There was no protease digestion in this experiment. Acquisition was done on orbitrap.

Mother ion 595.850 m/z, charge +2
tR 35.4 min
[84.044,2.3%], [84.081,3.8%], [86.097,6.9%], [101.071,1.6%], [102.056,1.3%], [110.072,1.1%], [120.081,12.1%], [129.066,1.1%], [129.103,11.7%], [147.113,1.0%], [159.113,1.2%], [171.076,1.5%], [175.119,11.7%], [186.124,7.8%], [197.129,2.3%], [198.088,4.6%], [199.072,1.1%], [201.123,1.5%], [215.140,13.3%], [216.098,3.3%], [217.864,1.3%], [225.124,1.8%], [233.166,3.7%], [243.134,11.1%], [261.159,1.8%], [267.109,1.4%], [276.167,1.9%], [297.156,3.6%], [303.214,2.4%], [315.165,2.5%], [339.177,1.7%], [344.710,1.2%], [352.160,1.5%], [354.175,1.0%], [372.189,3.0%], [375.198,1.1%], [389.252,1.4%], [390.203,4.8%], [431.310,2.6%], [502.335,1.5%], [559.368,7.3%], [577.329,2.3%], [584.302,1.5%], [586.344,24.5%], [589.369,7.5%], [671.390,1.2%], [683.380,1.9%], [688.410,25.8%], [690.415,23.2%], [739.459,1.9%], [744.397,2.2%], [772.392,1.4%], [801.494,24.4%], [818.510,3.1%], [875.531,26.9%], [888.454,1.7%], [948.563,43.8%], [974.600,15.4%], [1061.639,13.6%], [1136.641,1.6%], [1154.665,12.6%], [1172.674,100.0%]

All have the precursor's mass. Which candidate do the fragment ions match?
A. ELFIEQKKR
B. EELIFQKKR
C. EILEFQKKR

Option A. b and y ion matches: 11 for A, 5 for B and 7 for C.

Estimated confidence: 99%
Assigned peaks: 175.12 (y1), 303.21 (y2), 431.31 (y3), 559.37 (y4), 688.41 (y5), 344.71 (y5(2+)), 801.49 (y6), 948.56 (y7), 1061.64 (y8), 243.13 (b2), 390.20 (b3), 671.39 (y5-NH3), 225.12 (b2-H2O), 372.19 (b3-H2O), 102.06 (a1), 215.14 (a2), 84.04 (imm E-H2O), 84.08 (imm K-NH3), 86.10 (imm L/I), 101.07 (imm Q), 120.08 (imm F)
Further peaks fit a co-eluting peptide: QSVGKTSLITR, 2+, precursor 595.35. Ions: 216.10 (b2), 276.17 (y2), 315.17 (b3), 389.25 (y3), 502.34 (y4), 589.37 (y5), 690.42 (y6), 818.51 (y7), 875.53 (y8), 974.60 (y9)